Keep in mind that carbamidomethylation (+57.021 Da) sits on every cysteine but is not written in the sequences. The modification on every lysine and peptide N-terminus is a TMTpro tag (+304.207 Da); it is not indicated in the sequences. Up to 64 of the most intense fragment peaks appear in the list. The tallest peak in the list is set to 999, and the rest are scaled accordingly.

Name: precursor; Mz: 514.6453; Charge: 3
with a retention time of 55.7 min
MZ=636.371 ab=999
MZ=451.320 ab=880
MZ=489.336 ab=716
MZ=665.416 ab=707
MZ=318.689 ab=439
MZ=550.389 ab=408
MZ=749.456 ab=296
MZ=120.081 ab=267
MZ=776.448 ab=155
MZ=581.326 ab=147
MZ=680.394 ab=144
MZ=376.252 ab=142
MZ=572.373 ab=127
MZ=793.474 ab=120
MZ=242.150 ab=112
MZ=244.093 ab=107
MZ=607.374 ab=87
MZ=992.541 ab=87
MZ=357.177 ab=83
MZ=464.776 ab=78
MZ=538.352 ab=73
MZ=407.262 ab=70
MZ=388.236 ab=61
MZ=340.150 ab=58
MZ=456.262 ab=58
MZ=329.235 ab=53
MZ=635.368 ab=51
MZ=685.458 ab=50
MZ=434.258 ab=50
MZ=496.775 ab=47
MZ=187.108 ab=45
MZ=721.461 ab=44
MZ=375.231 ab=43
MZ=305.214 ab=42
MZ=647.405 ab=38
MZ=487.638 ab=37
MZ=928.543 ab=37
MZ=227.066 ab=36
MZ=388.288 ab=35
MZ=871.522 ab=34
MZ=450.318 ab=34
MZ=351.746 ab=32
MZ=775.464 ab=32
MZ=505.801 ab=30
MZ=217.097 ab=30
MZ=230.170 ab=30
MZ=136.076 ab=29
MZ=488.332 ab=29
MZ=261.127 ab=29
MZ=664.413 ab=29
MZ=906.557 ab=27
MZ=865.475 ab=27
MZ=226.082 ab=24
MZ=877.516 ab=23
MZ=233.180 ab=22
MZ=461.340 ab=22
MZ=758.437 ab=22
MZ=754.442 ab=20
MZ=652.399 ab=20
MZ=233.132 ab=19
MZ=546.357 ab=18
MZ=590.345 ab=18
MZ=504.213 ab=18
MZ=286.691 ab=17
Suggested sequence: ALM(ox)LQDVK
Estimated probability: 99%
Modified residues: oxidation on M3 | Chemical formula: C56[13C]14H122N12[15N]4O19S | Theoretical neutral mass: 1540.9144 Da | Cleavages seen: 7 of 7 | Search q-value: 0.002 | Precursor neutral mass: 1540.914 Da | Specificity: one end was not made by the enzyme | Order not fixed by the main ion series: none
Peak annotations: internal LM(ox)-CO = 233.132 | internal LQ = 242.150 | internal QD = 244.093 | internal LM(ox) = 261.127 | whole tag = 305.214 | internal LQD = 357.177 | b1 = 376.252 | y4-H2O++ = 388.236 | y1 = 451.320 | a2 = 461.340 | b2 = 489.336 | internal M(ox)LQD = 504.213 | y2 = 550.389 | b3-CH4SO = 572.373 | b3 = 636.371 | y3-H2O = 647.405 | y3 = 665.416 | b4-CH4SO = 685.458 | a4 = 721.461 | b4 = 749.456 | y4-H2O = 775.464 | y4-NH3 = 776.448 | y4 = 793.474 | b5 = 877.516 | y5 = 906.557 | b6-CH4SO = 928.543 | b6 = 992.541

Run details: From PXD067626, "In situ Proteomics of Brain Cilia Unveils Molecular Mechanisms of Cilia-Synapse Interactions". Organism of origin: Mus musculus. Cleaved with trypsin. Acquired with HCD fragmentation.